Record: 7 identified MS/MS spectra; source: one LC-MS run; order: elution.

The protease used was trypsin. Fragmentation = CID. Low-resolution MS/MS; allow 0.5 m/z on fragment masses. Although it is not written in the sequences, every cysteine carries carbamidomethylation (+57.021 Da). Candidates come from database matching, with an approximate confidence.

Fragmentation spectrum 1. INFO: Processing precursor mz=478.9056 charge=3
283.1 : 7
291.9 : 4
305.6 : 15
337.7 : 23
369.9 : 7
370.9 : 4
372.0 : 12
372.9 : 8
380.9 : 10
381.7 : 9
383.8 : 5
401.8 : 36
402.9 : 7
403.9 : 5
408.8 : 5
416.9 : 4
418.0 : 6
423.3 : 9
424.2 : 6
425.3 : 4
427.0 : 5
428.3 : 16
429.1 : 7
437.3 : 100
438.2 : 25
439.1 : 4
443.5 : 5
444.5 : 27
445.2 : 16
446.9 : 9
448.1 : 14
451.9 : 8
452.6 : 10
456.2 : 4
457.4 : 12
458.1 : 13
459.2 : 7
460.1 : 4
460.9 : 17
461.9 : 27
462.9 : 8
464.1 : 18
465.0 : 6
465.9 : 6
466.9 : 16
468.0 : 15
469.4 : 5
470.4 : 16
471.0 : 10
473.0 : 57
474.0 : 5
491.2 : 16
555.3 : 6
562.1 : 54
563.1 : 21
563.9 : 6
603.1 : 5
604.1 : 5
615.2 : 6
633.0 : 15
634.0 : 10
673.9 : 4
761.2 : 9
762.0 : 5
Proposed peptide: LRGEAM(+15.99)QAASDAAK (90%)
Intensity explained: 35%
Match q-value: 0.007
Explained peaks:
- b8++, 437.3
- y6+, 562.1
- b7++, 401.8
- b6++, 337.7
- y6+ iso1, 563.1
- y5+, 491.2
- y7+, 633.0
- y8++, 380.9
- y8+, 761.2
- y8+ iso1, 762.0
- b4+, 456.2

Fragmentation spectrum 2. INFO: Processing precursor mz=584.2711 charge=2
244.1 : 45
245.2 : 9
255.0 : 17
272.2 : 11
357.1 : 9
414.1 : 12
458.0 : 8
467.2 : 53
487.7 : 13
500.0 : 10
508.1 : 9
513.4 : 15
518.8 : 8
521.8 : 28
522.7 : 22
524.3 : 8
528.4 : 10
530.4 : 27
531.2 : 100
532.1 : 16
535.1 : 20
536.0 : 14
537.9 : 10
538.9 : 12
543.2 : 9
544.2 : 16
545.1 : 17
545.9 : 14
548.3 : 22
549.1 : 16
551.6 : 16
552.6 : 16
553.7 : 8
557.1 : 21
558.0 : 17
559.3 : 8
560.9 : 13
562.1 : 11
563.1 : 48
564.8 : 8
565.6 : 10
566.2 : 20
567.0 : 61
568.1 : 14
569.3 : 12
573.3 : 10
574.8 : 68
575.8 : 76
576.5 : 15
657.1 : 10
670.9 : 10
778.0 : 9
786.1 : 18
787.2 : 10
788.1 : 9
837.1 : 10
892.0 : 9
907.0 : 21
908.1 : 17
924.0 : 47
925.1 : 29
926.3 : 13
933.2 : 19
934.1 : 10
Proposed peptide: AYM(+15.99)ENEGLPK (99%)
Intensity explained: 21%
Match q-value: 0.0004
Explained peaks:
- y8++, 467.2
- b8+, 924.0
- y2+, 244.1
- b8+ iso1, 925.1
- y8+, 933.2
- y7+, 786.1
- y4+, 414.1
- y7+ iso1, 787.2
- y8+ iso1, 934.1
- y6+, 657.1
- y3+, 357.1
- y5+, 543.2

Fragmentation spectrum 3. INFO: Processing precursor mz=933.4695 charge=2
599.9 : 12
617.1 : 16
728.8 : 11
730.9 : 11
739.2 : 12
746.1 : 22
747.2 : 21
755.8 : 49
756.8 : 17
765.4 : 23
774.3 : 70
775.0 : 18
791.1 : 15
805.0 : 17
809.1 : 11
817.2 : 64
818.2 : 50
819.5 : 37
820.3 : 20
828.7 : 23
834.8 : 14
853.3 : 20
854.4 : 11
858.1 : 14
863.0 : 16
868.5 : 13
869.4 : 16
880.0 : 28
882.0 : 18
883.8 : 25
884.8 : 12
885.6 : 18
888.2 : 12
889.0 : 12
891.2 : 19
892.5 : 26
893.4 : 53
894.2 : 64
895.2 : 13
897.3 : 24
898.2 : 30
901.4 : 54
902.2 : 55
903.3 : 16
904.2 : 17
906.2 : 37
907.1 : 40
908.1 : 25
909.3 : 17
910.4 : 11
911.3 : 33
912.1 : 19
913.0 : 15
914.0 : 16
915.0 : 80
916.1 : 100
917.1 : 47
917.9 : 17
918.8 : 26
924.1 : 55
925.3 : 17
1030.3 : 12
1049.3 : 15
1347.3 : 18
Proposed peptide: LLEYGNM(+15.99)LVAEQENVK (90%)
Intensity explained: 12%
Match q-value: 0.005
Explained peaks:
- y7+, 817.2
- p-H2O++, 924.1
- y13++, 755.8
- b7-H2O+, 819.5

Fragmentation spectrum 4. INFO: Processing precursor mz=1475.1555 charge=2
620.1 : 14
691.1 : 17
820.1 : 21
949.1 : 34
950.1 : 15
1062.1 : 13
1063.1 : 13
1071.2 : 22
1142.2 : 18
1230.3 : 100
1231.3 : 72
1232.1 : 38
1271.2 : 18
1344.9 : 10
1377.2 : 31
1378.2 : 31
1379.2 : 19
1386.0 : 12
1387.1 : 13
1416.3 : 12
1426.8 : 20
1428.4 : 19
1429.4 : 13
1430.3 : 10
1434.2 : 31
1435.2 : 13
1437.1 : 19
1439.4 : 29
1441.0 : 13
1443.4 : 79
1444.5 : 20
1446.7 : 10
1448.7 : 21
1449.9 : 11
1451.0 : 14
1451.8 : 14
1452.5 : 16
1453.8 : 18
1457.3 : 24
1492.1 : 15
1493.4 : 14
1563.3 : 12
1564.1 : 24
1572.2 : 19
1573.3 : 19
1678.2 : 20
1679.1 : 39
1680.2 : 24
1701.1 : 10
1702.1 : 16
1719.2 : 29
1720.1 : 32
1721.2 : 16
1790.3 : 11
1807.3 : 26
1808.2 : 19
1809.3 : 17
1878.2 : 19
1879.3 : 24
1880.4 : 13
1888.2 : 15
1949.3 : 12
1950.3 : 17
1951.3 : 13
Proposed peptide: LGLSIEEEEAAEDADM(+15.99)PALEEAGAEESK (90%)
Intensity explained: 41%
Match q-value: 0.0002
Explained peaks:
- y12+, 1230.3
- y12+ iso1, 1231.3
- y9+, 949.1
- y13+, 1377.2
- y13+ iso1, 1378.2
- b14-H2O+, 1439.4
- y17+, 1807.3
- b14+, 1457.3
- b10+, 1071.2
- y8+, 820.1
- y16+, 1678.2
- b15+, 1572.2
- y17+ iso1, 1808.2
- b15+ iso1, 1573.3
- b11+, 1142.2
- b12+, 1271.2
- y7+, 691.1
- y9+ iso1, 950.1
- y6+, 620.1
- y10+, 1062.1
- y15+, 1563.3

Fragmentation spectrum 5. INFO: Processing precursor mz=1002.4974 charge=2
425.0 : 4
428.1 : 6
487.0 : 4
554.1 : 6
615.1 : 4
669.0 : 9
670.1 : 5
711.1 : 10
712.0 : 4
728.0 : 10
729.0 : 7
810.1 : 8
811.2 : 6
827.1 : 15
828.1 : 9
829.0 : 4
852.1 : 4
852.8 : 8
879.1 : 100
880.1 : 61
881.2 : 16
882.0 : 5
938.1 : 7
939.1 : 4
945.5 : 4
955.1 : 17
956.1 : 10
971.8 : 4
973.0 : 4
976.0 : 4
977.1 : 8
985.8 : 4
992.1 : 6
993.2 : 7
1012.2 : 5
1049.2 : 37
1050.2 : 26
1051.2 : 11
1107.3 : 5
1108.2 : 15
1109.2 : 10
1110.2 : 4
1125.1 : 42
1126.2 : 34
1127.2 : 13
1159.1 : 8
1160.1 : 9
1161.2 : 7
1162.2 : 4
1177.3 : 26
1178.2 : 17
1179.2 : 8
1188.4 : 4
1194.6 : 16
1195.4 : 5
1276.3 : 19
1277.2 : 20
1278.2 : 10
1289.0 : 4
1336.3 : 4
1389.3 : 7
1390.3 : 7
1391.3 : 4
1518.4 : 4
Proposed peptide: NGEWQIVQGLPIDEYSR (99%)
Intensity explained: 70%
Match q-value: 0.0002
Explained peaks:
- y7+, 879.1
- y7+ iso1, 880.1
- b10+, 1125.1
- y9+, 1049.2
- b10+ iso1, 1126.2
- y9+ iso1, 1050.2
- y10+, 1177.3
- y11+, 1276.3
- y10+ iso1, 1178.2
- b8+, 955.1
- b10-NH3+, 1108.2
- b7+, 827.1
- b6+, 728.0
- b6-NH3+, 711.1
- b8+ iso1, 956.1
- b10-NH3+ iso1, 1109.2
- y5+, 669.0
- b7+ iso1, 828.1
- b7-NH3+, 810.1
- b8-NH3+, 938.1
- p-H2O++, 993.2
- y8+, 992.1
- y4+, 554.1
- y5+ iso1, 670.1
- b9+, 1012.2
- b10-H2O+, 1107.3
- y3+, 425.0
- b8-NH3+ iso1, 939.1
- b5+, 615.1
- y14++, 852.1
- b6-NH3+ iso1, 712.0
- b4+, 487.0

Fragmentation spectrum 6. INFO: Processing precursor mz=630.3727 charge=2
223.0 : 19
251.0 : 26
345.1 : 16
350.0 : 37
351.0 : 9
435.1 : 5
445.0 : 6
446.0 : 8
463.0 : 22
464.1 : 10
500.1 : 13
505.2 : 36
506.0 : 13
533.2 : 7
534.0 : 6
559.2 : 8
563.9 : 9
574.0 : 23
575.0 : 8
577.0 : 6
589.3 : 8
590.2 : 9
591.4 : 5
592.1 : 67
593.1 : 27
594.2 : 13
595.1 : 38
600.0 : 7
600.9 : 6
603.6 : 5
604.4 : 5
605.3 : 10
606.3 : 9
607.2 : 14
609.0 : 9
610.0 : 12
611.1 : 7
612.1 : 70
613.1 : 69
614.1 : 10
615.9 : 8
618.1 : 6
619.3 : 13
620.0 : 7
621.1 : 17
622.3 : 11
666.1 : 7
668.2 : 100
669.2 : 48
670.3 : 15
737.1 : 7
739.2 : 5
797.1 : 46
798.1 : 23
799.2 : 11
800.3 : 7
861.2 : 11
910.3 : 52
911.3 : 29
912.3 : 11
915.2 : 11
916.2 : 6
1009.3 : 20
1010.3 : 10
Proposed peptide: SYVLEPLLGLR (99%)
Intensity explained: 53%
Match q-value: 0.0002
Explained peaks:
- y6+, 668.2
- b5+, 592.1
- y8+, 910.3
- y6+ iso1, 669.2
- y7+, 797.1
- b3+, 350.0
- y9++, 505.2
- y8+ iso1, 911.3
- b5+ iso1, 593.1
- b2+, 251.0
- b5-H2O+, 574.0
- y7+ iso1, 798.1
- b4+, 463.0
- p-H2O++, 621.1
- y3+, 345.1
- b8+, 915.2
- b3+ iso1, 351.0
- b4-NH3+, 446.0
- b5-H2O+ iso1, 575.0
- b8+ iso1, 916.2
- b4-H2O+, 445.0
- a4+, 435.1

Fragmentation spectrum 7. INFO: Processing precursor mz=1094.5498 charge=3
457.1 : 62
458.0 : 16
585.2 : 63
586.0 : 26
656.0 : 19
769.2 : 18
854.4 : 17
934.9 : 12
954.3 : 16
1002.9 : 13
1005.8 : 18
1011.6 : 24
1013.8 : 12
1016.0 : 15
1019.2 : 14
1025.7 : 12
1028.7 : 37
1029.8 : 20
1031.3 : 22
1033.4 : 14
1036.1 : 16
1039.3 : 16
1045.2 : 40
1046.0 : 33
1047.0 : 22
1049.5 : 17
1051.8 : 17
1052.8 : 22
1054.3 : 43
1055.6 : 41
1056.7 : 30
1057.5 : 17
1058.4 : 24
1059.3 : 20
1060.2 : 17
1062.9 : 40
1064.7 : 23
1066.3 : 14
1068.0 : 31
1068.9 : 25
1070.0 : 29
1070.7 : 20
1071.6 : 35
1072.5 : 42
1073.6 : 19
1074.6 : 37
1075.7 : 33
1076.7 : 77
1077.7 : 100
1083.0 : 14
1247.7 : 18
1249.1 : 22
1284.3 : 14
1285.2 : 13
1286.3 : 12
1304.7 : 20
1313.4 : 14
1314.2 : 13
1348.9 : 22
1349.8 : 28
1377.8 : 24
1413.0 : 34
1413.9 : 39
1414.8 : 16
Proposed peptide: QIGDEEIDEAALEQALAAAVTCTILAGAGPQR (90%)
Intensity explained: 21%
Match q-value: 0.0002
Explained peaks:
- y6+, 585.2
- y4+, 457.1
- b28++, 1413.0
- b21++, 1070.0
- b27++, 1377.8
- y25++, 1249.1
- b25-H2O++, 1304.7
- y8+, 769.2
- b16-H2O++, 854.4
- y4+ iso1, 458.0
- b12+, 1284.3
- b12+ iso1, 1285.2
- y19++ or b18++, 934.9